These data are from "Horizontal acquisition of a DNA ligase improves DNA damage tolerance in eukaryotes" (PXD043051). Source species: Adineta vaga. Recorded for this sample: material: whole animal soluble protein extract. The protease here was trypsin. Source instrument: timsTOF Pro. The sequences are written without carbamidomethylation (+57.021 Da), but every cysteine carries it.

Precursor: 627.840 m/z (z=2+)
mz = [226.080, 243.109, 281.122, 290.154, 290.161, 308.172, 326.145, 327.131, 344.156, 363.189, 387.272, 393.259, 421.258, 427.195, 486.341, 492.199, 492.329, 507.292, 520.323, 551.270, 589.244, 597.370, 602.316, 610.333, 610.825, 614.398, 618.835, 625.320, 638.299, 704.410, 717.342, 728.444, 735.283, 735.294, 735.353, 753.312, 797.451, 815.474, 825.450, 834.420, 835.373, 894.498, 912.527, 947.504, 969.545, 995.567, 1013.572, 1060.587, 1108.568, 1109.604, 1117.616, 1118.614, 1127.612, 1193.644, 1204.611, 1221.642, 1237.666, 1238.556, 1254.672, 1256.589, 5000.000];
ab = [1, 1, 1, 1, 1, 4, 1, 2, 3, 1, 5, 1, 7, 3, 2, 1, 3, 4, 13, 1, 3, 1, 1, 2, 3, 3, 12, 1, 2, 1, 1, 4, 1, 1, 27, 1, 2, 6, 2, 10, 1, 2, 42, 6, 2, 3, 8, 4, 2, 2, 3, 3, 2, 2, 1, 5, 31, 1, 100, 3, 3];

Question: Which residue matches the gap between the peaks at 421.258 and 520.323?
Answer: Subtraction gives 99.065, which matches the residue mass of valine (V) (99.068).

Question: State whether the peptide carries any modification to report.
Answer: No modifications to list.

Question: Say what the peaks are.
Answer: prec = 1254.672, y7 = 735.353, b5 = 520.323, prec-H2O^2 = 618.835, y8 = 834.420, b4 = 421.258, y9 = 947.504, y10 = 1060.587, b3 = 308.172, internal PSSTTD = 589.244, y11 iso1 = 1118.614, a5 = 492.329, y11 = 1117.616, b11 = 1108.568, y6 = 638.299, y3 = 363.189, b3-H2O = 290.161, b7 = 704.410, y7-H2O = 717.342, a4 = 393.259, y5 = 551.270

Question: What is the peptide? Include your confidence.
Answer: HGLLVPSSTTDK
Est. probability: 99%

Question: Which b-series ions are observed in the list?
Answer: b3, b4, b5, b7 and b11.